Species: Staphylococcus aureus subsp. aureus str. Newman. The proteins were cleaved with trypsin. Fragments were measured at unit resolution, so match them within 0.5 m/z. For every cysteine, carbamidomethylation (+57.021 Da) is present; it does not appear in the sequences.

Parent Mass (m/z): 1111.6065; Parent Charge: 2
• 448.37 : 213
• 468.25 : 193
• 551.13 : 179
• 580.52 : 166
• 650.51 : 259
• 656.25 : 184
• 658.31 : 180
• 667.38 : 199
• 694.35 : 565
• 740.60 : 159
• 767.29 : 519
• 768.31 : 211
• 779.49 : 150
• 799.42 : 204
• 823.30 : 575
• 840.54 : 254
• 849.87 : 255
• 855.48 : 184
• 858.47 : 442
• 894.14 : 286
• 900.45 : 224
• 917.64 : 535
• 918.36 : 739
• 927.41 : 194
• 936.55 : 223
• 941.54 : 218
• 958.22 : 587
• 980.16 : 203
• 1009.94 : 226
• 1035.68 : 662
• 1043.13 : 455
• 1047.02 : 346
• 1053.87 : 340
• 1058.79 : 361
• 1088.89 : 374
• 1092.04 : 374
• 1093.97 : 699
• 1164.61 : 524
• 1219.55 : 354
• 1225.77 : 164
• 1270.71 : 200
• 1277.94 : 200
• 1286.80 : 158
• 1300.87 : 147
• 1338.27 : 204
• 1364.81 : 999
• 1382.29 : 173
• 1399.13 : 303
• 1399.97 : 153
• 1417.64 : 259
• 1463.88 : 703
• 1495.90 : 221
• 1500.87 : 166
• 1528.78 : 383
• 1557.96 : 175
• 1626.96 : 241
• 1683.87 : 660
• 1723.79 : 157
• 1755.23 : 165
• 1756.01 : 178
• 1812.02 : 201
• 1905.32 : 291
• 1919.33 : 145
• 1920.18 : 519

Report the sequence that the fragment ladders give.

The neutral mass calculated from the precursor m/z 1111.6065 and charge 2+ is 2221.198 Da.

y series, read from the C-terminus, starting from water plus a proton (19.018):
y? 580.52: +561.50 = a stretch that the mass alone does not identify
y? 694.35: +113.83 = N
y? 823.30: +128.95 = E
y? 936.55: +113.25 = L/I
y? 1035.68: +99.13 = V
y? 1164.61: +128.93 = E
y? 1277.94: +113.33 = L/I
y? 1364.81: +86.87 = S
y? 1463.88: +99.07 = V
y? 1626.96: +163.08 = Y
y? 1683.87: +56.91 = G
y? 1812.02: +128.15 = possibly K/Q, or A + G
From the final y ion to the whole peptide (MH+): 410.19 = a stretch that the mass alone does not identify

The b ladder begins at 1.007 (a proton) and is read from the N-terminus:
b? 468.25: +467.24 = a stretch that the mass alone does not identify
b? 858.47: +390.22 = a stretch that the mass alone does not identify
b? 1058.79: +200.32 = possibly A + E, or L/I + S, or T + V
b? 1286.80: +228.01 = possibly D + L/I, or E + V, or M + P, or N + N
b? 1528.78: +241.98 = possibly E + L/I, or K/Q + N

Across the two ladders, b 468.25 to the complement of y 1812.02: 57.06 = G
Across the two ladders, b 468.25 to the complement of y 1683.87: 71.09 = A

Sequence with mass gaps: [410.19 Da]GAGYVSLEVLEN[561.50 Da]. Leu and Ile weigh the same, so both are written L.

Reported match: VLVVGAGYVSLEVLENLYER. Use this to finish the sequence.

410.19: VLVV, 410.289 by calculation
561.50: LYER, 561.291 by calculation
Its calculated mass is 2221.199 Da, and the precursor gives 2221.198.

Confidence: confident
Peak annotations: 580.52 (y4), 694.35 (y5 +N), 823.30 (y6 +E), 936.55 (y7 +L), 1035.68 (y8 +V), 1164.61 (y9 +E), 1277.94 (y10 +L), 1364.81 (y11 +S), 1463.88 (y12 +V), 1626.96 (y13 +Y), 1683.87 (y14 +G), 1812.02 (y16 +GA), 468.25 (b5), 858.47 (b9), 1058.79 (b11 +SL), 1286.80 (b13 +EV), 1528.78 (b15 +LE), 840.54 (b9-H2O), 927.41 (b10-H2O), 1500.87 (a15)